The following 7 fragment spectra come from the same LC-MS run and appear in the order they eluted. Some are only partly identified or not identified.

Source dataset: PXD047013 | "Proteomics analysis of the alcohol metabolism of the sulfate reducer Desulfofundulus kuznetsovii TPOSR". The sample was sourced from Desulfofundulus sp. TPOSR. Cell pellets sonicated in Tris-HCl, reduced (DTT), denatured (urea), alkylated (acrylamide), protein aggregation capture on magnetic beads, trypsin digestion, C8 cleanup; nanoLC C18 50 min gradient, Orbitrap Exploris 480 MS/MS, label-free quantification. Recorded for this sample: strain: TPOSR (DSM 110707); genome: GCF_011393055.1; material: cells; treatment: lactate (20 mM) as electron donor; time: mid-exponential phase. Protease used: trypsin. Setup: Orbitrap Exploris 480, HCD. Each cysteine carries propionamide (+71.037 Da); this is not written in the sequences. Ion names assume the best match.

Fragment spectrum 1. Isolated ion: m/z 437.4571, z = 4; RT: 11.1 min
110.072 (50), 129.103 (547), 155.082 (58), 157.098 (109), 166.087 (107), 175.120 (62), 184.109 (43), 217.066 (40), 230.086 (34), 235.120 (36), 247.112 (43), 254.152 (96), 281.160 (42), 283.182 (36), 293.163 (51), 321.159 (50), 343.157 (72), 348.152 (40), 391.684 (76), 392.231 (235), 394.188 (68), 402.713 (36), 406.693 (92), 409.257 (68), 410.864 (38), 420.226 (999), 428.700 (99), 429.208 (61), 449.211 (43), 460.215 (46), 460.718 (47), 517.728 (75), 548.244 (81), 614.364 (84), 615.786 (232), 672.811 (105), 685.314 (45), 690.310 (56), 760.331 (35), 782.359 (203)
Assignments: no assignments
Candidate sequences: no confident match
Observed mass: 1745.799 Da

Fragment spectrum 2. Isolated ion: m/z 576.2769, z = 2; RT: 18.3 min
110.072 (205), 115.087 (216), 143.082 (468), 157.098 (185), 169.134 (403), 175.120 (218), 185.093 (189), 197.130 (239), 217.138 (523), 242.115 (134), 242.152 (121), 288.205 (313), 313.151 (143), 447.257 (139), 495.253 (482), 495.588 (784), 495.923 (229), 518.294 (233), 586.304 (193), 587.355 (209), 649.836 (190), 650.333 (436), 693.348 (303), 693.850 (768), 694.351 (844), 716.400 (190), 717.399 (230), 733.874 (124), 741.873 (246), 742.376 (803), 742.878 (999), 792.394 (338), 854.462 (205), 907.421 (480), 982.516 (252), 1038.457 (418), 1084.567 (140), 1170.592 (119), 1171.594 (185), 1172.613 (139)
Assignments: 217.138 = a_2, 447.257 = y_5, 518.294 = y_6, 792.394 = y_8, 907.421 = y_9, 1038.457 = y_10
Candidate sequences:
#1 IMDE[Dehydrated]YAGGVSK (prob. 0.70)
#2 IMD[Dehydrated]EYAGGVSK (prob. 0.15)
Observed mass: 1150.539 Da

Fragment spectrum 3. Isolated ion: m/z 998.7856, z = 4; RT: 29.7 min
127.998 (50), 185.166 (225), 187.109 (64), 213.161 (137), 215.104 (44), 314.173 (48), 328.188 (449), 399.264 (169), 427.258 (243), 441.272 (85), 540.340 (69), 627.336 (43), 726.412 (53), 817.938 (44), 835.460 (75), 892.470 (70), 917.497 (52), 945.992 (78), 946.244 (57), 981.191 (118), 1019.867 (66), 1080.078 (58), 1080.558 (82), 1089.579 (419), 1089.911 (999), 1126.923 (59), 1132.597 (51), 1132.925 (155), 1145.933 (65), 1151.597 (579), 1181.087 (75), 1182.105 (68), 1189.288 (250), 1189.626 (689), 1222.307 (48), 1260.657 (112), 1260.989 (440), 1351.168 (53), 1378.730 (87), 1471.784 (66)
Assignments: no assignments
Candidate sequences: unknown
Observed mass: 3991.113 Da

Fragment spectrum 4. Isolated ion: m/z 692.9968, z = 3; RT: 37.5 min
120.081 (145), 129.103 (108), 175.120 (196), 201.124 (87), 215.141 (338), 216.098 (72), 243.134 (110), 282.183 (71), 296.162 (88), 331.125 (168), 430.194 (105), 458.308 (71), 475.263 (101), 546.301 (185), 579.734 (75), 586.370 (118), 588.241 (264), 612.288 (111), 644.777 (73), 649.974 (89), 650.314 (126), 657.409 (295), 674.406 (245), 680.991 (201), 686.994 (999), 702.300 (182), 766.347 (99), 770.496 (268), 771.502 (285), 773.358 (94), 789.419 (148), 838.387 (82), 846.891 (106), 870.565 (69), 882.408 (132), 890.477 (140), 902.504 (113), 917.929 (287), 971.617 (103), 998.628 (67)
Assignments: 120.081 = F immonium, 175.120 = y_1, 215.141 = a_2, 243.134 = b_2, 296.162 = b_3-H2O, 475.263 = y_4, 546.301 = y_5, 612.288 = y_17³⁺, 674.406 = y_6, 686.994 = precursor-H2O³⁺, 766.347 = b_14²⁺, 773.358 = y_14²⁺, 789.419 = y_7, 838.387 = y_15-NH3²⁺, 846.891 = y_15²⁺, 882.408 = y_16²⁺, 902.504 = y_8, 917.929 = y_17²⁺
Candidate sequences:
#1 ELAAFAQFGSDLDKATQAR, carrying a calcium ion in place of two protons (+37.947 Da) at an undetermined site (prob. 0.90)
Observed mass: 2075.969 Da

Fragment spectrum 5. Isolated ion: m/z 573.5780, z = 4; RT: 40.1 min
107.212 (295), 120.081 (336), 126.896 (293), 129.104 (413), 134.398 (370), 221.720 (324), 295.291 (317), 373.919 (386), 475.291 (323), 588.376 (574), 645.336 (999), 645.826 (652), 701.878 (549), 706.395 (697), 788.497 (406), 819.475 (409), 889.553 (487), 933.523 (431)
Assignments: 129.104 = y_1-H2O, 475.291 = y_5, 588.376 = y_6, 645.336 = b_13²⁺, 701.878 = b_14²⁺, 788.497 = y_8, 889.553 = y_9, 933.523 = y_19-NH3²⁺
Candidate sequences:
#1 GHVDHGKTTLTAAITTVLATVGK (prob. 0.60)
Observed mass: 2290.283 Da

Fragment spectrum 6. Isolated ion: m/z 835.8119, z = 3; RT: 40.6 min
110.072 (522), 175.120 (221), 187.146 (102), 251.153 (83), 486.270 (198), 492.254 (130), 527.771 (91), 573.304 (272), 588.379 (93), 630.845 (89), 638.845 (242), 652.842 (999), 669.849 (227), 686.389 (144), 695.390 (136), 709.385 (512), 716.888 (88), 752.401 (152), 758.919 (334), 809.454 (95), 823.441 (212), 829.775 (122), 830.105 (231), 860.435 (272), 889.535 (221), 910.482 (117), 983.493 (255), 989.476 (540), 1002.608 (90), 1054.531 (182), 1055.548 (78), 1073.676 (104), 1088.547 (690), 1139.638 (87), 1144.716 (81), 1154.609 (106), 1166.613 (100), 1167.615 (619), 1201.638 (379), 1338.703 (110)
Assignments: 110.072 = H immonium, 187.146 = a_2, 588.379 = y_6, 630.845 = b_12²⁺, 716.888 = b_14²⁺, 752.401 = b_15²⁺, 889.535 = y_9, 1002.608 = y_10, 1073.676 = y_11, 1144.716 = y_12
Candidate sequences:
#1 TIGHVDHGKTTLTAAITTVLATVGK (prob. 0.90)
Modifications: none
Observed mass: 2504.414 Da
Termini: one end was not made by the enzyme
Residues the ladder does not order: T1-L12, T17-V19, L20-K25

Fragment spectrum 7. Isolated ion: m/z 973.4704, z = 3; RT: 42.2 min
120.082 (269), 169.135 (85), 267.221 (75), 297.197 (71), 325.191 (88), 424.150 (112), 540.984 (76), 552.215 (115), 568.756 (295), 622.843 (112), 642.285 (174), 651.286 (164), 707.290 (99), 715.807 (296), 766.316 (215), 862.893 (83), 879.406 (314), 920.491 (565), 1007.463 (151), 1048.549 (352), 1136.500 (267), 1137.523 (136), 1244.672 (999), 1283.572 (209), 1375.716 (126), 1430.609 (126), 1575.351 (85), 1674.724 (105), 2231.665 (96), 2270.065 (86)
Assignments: 120.082 = F immonium, 325.191 = int. PVGA, 552.215 = b_5, 568.756 = b_10²⁺, 642.285 = b_11²⁺, 651.286 = b_6, 707.290 = b_12-NH3²⁺, 715.807 = b_12²⁺, 766.316 = b_7, 879.406 = b_8, 1007.463 = b_9, 1136.500 = b_10, 1283.572 = b_11, 1430.609 = b_12, 1674.724 = b_14
Candidate sequences:
#1 HADNNVDIQEFM[Oxidation]IMPVGAPNFAEALR isolated at M+3 (prob. 0.60)
#2 HADNNVDIQEFM[Oxidation]IMPVGAPN[Deamidated]FAEALR isolated at M+2 (prob. 0.30)
Observed mass: 2917.389 Da (M+3 peak)